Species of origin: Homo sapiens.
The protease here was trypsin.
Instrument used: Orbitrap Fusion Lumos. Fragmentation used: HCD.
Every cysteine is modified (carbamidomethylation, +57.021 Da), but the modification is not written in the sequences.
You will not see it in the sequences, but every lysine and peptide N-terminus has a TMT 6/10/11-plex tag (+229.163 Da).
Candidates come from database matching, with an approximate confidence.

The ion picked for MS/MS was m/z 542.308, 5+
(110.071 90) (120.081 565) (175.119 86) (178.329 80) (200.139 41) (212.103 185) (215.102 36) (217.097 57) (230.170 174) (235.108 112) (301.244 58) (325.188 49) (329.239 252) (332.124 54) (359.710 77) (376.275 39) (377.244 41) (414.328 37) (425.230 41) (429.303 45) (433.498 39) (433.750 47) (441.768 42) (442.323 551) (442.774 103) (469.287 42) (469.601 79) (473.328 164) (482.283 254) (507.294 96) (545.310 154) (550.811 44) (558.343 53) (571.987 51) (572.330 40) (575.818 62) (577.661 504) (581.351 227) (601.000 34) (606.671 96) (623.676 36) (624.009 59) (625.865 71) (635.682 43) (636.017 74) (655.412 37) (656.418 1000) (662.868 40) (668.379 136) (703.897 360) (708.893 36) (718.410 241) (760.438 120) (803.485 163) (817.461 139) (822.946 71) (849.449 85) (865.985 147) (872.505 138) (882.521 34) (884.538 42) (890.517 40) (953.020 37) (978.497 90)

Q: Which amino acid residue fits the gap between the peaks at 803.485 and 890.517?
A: Gap 87.032: serine (S), residue mass 87.032.

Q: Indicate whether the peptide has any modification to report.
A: Modifications to report: none.

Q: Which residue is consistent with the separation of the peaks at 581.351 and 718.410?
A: The spacing comes out at 137.059. That corresponds to histidine (H), residue mass 137.059.

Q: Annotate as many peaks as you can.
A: 175.119 is y1, 482.283 is y4, 581.351 is y5, 718.410 is y6, 359.710 is y6^2, 849.449 is y7, 425.230 is y7^2, 978.497 is y8, 668.379 is y9^2, 703.897 is y10^2, 469.601 is y10^3, 760.438 is y11^2, 507.294 is y11^3, 817.461 is y12^2, 545.310 is y12^3, 865.985 is y13^2, 577.661 is y13^3, 606.671 is y14^3, 953.020 is y15^2, 635.682 is y15^3, 329.239 is b1, 442.323 is b2, 656.418 is b4, 803.485 is b5, 890.517 is b6, 872.505 is b6-18, 301.244 is a1, 414.328 is a2, 212.103 is PN internal, 215.102 is VD internal, 217.097 is FS-18 internal, 235.108 is FS internal, 325.188 is PNI internal, 429.303 is AK internal, 558.343 is AKE internal, 882.521 is PNIAKE internal, 110.071 is immonium H, 120.081 is immonium F, 230.170 is intact tag, 636.017 is y15^3 isotope

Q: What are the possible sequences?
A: VIVDFSSPNIAKEMHVGHLR [near certain]

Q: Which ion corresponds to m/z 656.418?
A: The peak at m/z 656.418 is the ion b4, which here means the first 4 residues (VIVD), charge 1+.

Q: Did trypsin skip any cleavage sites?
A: Cleavage was missed after K12, for a total of 1.